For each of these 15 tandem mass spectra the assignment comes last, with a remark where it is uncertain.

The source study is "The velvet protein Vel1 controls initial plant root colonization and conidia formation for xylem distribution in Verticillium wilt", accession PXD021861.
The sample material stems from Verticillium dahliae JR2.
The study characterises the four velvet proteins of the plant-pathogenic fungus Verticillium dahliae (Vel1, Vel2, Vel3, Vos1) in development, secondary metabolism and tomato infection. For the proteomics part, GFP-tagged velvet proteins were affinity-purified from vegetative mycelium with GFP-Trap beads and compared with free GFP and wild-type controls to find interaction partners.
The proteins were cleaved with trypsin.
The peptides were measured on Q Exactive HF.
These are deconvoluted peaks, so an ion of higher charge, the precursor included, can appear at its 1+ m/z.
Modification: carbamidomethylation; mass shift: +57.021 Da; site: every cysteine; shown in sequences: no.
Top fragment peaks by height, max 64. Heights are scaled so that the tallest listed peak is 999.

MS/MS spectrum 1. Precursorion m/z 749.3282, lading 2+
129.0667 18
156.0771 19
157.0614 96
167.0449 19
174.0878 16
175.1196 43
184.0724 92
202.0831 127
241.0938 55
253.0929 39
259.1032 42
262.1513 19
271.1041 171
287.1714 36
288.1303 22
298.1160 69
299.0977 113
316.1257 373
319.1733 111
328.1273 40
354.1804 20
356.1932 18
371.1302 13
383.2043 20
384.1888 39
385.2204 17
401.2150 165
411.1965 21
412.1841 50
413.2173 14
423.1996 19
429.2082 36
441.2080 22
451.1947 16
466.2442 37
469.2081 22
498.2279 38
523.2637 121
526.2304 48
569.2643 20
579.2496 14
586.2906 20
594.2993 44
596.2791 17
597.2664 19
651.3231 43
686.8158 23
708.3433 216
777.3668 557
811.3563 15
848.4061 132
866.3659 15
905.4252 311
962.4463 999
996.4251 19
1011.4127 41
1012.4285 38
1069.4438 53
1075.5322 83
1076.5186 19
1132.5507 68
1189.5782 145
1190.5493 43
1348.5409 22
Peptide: not identified

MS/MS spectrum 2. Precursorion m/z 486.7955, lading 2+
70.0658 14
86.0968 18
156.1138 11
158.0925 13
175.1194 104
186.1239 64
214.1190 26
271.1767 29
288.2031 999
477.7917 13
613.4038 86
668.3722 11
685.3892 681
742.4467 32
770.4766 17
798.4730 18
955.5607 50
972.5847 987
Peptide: unassigned

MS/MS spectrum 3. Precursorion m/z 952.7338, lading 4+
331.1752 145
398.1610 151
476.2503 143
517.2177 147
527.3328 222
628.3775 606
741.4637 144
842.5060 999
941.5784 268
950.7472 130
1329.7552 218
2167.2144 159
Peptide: ISAVFAPSTEELYPGGFPGQDIDSPGSFVTITPLAAR
Assignment confidence: 60%
Next best: something unlisted (40%)
Ions assigned: 527.3328 y5 | 628.3775 y6 | 741.4637 y7 | 842.5060 y8 | 941.5784 y9 | 1329.7552 y13

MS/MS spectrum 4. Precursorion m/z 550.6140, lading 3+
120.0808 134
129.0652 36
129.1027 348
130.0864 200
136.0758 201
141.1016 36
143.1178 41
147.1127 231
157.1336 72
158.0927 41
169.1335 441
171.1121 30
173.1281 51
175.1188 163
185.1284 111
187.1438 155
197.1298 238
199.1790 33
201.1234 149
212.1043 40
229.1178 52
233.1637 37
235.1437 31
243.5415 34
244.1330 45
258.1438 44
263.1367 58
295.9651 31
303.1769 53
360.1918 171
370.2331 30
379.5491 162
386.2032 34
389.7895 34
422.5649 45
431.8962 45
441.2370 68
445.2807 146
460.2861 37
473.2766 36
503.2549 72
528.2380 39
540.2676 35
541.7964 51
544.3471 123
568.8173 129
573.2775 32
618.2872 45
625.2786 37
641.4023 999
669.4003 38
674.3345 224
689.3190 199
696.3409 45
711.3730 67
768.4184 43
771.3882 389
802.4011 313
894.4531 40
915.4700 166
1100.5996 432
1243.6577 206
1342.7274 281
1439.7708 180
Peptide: no confident match

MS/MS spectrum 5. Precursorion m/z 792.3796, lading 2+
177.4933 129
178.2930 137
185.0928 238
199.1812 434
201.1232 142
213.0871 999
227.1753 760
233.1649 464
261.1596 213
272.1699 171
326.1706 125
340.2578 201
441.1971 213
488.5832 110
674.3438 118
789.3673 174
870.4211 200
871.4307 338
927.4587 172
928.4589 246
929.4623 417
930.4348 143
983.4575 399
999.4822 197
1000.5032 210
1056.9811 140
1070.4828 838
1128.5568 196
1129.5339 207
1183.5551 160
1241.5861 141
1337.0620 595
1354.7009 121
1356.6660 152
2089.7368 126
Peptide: no peptide assigned

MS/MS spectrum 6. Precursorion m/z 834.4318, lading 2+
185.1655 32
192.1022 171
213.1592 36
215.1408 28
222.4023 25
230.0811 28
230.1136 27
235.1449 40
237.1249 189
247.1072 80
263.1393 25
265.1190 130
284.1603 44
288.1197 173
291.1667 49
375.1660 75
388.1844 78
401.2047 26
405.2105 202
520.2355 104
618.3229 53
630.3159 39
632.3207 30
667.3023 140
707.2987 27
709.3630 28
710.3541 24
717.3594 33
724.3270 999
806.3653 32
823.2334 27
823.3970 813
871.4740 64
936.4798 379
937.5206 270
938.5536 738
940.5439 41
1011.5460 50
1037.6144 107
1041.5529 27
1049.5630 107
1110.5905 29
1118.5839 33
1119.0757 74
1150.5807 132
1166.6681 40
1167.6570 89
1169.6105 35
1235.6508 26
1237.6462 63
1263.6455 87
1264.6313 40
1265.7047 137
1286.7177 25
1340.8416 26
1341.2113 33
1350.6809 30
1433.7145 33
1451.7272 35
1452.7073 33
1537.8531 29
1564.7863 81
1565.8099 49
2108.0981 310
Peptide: no confident match

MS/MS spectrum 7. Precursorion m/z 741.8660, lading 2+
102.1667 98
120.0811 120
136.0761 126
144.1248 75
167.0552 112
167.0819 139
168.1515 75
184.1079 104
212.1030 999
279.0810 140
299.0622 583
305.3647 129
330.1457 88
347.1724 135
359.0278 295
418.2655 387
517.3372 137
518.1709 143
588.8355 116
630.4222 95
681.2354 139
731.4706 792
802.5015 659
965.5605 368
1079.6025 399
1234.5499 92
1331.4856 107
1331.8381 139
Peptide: no peptide assigned

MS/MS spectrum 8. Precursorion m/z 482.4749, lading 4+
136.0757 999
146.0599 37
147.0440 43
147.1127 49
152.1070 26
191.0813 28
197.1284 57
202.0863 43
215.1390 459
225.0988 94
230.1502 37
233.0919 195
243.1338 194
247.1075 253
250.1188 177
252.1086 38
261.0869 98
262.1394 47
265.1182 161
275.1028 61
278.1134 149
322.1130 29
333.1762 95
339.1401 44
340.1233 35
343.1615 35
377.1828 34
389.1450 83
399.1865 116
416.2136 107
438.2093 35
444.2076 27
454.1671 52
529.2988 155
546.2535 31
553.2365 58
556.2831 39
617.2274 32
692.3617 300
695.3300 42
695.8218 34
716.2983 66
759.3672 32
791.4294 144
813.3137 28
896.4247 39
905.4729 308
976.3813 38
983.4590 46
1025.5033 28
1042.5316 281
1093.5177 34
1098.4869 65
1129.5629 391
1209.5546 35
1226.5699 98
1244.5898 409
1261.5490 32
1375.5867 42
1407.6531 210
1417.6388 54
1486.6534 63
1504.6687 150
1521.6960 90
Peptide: no reliable match

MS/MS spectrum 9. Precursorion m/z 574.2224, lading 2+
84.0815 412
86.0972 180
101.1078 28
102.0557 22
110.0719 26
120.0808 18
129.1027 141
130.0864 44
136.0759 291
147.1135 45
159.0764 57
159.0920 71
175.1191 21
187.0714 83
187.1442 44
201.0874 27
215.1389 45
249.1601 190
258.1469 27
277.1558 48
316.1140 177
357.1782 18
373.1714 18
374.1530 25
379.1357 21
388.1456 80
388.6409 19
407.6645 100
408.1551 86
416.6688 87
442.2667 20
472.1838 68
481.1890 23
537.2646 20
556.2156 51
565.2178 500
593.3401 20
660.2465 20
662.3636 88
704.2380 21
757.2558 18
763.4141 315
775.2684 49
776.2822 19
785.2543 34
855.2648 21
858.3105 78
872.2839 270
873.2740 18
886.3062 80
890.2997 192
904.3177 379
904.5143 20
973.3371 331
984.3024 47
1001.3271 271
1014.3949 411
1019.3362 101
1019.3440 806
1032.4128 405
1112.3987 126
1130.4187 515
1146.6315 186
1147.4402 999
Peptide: no reliable match

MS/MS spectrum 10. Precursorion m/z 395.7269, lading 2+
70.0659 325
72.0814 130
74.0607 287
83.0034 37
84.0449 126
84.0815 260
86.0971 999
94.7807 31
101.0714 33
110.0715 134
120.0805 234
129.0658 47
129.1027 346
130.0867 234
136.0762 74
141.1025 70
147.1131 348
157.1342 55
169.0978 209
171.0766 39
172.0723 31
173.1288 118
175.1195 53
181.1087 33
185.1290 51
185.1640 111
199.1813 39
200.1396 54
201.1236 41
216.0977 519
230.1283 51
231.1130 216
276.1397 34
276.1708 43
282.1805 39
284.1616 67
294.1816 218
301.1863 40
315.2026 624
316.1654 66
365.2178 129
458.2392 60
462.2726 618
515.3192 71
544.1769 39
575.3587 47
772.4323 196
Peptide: TNIPAFK
Assignment confidence: 90%
PTMs: none
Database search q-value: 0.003
Residues the ladder does not order: T1-N2
Ions assigned: 147.1131 y1 | 294.1816 y2 | 365.2178 y3 | 462.2726 y4 | 575.3587 y5 | 216.0977 b2 | 129.1027 y1-H2O | 130.0867 y1-NH3 | 276.1708 y2-H2O | 74.0607 a1 | 301.1863 a3 | 141.1025 int(PA-CO) | 169.0978 int(PA) | 282.1805 int(IPA) | 316.1654 int(PAF) | 70.0659 imm P | 84.0815 imm K-NH3 | 86.0971 imm L/I | 120.0805 imm F

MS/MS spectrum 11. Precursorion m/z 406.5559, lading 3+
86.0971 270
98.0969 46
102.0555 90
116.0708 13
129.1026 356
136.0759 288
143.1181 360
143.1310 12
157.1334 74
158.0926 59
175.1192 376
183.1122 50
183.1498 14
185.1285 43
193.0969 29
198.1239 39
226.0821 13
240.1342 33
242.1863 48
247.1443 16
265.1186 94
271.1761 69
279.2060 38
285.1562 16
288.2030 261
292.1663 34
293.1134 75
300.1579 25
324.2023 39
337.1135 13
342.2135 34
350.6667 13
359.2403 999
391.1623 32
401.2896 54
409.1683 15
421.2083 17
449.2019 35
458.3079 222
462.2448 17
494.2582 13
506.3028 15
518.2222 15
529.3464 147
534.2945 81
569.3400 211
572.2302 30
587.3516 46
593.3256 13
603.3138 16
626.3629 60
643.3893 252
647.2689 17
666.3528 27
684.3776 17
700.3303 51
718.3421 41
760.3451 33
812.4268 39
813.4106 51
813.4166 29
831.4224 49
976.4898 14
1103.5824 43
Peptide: no peptide assigned

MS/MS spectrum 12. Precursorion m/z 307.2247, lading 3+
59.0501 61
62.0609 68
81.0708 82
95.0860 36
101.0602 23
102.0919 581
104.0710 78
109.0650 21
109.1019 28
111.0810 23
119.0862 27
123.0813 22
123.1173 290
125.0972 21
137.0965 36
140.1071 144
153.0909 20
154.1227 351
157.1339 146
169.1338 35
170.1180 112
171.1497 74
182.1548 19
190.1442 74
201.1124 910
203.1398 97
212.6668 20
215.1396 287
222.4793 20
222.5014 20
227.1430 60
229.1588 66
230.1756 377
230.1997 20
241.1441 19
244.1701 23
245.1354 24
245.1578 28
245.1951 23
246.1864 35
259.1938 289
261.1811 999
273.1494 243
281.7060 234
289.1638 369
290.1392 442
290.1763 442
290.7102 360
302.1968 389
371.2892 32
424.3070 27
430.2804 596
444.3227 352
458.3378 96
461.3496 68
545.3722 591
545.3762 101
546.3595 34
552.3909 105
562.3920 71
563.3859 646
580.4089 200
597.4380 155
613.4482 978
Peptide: no confident match

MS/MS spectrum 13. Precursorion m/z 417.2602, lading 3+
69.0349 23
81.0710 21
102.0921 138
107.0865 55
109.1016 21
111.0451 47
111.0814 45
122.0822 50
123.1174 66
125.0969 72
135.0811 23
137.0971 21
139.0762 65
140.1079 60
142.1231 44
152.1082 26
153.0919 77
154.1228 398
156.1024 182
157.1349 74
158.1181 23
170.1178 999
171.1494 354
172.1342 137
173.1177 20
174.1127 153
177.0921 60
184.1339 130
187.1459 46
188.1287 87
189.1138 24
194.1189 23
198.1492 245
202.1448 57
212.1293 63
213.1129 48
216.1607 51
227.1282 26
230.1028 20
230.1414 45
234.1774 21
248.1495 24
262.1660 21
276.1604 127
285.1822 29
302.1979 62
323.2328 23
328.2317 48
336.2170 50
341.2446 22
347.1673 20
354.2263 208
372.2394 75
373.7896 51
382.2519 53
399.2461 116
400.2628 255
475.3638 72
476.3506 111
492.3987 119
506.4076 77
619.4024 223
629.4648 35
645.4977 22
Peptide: unassigned

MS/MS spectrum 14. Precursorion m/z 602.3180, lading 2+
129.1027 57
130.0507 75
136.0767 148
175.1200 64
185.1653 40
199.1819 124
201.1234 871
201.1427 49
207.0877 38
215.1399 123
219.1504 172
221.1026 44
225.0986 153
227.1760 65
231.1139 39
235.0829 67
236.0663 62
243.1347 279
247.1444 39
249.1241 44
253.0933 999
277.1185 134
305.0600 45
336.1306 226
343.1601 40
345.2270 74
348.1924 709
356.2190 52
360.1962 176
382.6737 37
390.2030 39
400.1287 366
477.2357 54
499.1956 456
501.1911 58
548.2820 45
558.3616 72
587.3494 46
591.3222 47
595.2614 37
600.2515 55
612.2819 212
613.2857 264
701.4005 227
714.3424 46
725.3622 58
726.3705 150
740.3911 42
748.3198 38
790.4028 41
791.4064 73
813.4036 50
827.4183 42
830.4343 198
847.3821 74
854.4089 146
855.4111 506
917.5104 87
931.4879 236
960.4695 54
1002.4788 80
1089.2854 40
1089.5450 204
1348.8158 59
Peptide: unknown

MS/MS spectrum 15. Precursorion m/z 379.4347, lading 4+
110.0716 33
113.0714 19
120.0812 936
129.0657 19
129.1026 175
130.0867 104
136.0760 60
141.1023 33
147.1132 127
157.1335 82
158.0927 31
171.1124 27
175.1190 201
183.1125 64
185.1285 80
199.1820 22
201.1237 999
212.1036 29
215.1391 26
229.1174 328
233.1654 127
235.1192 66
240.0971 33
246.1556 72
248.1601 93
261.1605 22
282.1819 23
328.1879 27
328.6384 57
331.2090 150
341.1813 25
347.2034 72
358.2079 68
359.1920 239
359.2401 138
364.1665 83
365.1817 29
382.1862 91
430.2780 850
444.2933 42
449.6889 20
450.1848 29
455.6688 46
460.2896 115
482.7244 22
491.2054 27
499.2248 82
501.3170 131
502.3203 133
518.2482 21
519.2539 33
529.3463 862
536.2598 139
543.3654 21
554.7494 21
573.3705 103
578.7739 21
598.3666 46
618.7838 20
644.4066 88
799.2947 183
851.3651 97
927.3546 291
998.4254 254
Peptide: unassigned